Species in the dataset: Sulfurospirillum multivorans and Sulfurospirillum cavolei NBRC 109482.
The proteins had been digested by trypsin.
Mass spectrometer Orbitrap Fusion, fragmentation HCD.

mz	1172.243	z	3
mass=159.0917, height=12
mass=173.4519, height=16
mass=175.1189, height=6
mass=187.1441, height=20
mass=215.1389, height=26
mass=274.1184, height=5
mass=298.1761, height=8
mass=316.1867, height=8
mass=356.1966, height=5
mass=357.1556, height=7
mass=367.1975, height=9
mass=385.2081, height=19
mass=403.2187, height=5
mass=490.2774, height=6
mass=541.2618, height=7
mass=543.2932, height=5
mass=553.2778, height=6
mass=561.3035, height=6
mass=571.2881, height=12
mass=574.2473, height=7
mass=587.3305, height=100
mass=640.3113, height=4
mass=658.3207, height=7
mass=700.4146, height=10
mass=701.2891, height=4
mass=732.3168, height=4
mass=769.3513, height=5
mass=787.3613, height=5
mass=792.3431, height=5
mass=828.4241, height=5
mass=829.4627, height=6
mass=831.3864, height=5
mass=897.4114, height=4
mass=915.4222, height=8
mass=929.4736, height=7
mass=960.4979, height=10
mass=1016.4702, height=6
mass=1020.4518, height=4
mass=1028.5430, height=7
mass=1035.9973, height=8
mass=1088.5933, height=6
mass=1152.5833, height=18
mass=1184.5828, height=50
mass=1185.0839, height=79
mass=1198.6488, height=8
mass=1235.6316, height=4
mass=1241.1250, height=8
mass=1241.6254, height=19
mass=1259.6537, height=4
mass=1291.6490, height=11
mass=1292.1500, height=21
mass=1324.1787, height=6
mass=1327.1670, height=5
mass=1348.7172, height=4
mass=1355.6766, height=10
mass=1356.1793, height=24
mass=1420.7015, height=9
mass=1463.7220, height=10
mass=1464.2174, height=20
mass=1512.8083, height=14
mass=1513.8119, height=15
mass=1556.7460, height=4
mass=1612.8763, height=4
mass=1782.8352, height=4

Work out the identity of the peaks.
587.3305: y5 | 1185.0839: y20++ isotope | 1184.5828: y20++ | 215.1389: b2 | 1356.1793: y24++ isotope | 1292.1500: y22++ isotope | 187.1441: a2 | 1241.6254: y21++ isotope | 385.2081: b4-H2O | 1152.5833: y20-CH4SO++ | 159.0917: imm W | 571.2881: b5-H2O | 1291.6490: y22++ | 960.4979: y8 | 700.4146: y6 | 1355.6766: y24++ | 1035.9973: y17++ | 1241.1250: y21++ | 298.1761: b3-H2O | 915.4222: b9-H2O | 316.1867: b3 | 658.3207: b6-H2O | 1016.4702: b10-H2O | 829.4627: y7 | 490.2774: y4 | 175.1189: y1 | 1088.5933: y9 | 1327.1670: y23++ | 274.1184: internal SW | 787.3613: b7-H2O | 403.2187: b4 | 1235.6316: y10 | 1556.7460: y27++ | 1348.7172: y11 | 1259.6537: y22-CH4SO++

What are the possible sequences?
TLTSWSEGATLPTVSYEDLDIM(+15.99)KMEIPPAFR
Chance of being right: 99%
Probably co-isolated: ASSDNVSAVGGSLGIVTGQYYGLK, charge 2, m/z 1172.10; its peaks: 574.2473: b6 | 732.3168: b8 | 828.4241: y7 | 831.3864: b9 | 929.4736: y8 | 1028.5430: y9 | 1198.6488: y11 | 1512.8083: y15